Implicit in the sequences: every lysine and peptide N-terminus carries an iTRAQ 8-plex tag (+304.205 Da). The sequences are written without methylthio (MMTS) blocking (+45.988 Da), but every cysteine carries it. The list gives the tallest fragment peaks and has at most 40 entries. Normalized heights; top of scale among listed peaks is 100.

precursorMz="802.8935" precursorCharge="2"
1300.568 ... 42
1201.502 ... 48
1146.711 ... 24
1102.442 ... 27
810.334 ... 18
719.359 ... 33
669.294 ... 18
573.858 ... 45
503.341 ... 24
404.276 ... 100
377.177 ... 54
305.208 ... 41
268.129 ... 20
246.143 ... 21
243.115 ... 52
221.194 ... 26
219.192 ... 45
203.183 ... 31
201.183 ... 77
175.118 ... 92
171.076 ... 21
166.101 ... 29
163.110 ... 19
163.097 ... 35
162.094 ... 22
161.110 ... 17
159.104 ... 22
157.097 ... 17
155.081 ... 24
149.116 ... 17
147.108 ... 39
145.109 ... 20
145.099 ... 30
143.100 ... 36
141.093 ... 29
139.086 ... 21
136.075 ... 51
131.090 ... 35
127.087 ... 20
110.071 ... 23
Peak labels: 175.12 -> y1 +R, 377.18 -> y3 +SD, 810.33 -> y7, 1102.44 -> y9 +YE, 1201.50 -> y10 +V, 404.28 -> b1 +V, 503.34 -> b2 +V, 136.08 -> imm. Y
Peptide call: VVYEGNFDSDR
ID confidence: very high
Also possible: none in contention
Theoretical neutral mass: 1603.7785 Da
Share of listed intensity explained: 30%
Precursor neutral mass: 1603.772 Da
Residues whose order the peaks leave open: Y3-E4, G5-D8, S9-D10

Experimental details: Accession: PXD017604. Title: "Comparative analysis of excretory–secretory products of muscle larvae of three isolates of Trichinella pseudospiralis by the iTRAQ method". The sample under study is from Trichinella pseudospiralis. Excretory-secretory products of muscle larvae from three geographic isolates of Trichinella pseudospiralis (Russia, USA, Australia) were compared by iTRAQ-based quantitative proteomics. Each isolate was labelled with two iTRAQ channels, and all six were pooled, so every run holds all isolates. Protease: trypsin. For these measurements the instrument was Q Exactive.